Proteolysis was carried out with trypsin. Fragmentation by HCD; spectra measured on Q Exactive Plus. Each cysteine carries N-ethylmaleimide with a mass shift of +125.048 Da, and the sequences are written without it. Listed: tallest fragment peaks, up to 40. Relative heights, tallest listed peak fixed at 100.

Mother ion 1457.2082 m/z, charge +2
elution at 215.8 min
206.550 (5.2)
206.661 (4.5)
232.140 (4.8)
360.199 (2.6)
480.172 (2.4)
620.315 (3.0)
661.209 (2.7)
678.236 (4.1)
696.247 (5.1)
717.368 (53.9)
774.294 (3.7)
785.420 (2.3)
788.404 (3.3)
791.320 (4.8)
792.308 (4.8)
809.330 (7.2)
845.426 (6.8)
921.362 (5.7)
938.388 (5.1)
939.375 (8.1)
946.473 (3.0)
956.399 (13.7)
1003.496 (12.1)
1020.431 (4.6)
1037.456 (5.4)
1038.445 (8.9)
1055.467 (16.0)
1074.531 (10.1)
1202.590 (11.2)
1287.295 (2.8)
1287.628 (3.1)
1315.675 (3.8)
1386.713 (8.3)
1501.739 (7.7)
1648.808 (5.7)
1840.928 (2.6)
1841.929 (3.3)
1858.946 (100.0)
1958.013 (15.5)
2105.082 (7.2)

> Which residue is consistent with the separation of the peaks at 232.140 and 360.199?
A difference of 128.059 is observed; it matches glutamine (Q), residue mass 128.059.

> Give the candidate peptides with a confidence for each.
SNYDTDLFVPLFDAIQAGTGAPPYQGR (very strong, 99%)

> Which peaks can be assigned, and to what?
y2: 232.140
y3: 360.199
b4: 480.172
y5: 620.315
b6-H2O: 678.236
b6: 696.247
y6: 717.368
y7: 788.404
b7-H2O: 791.320
b7-NH3: 792.308
b7: 809.330
y8: 845.426
b8-H2O: 938.388
b8-NH3: 939.375
y9: 946.473
b8: 956.399
y10: 1003.496
b9-H2O: 1037.456
b9-NH3: 1038.445
b9: 1055.467
y11: 1074.531
y12: 1202.590
y13: 1315.675
y14: 1386.713
y15: 1501.739
y16: 1648.808
y18-H2O: 1840.928
y18-NH3: 1841.929
y18: 1858.946
y19: 1958.013
y20: 2105.082

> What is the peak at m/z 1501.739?
mz=1501.739; ion=y15; description=the last 15 residues (DAIQAGTGAPPYQGR), charge 1+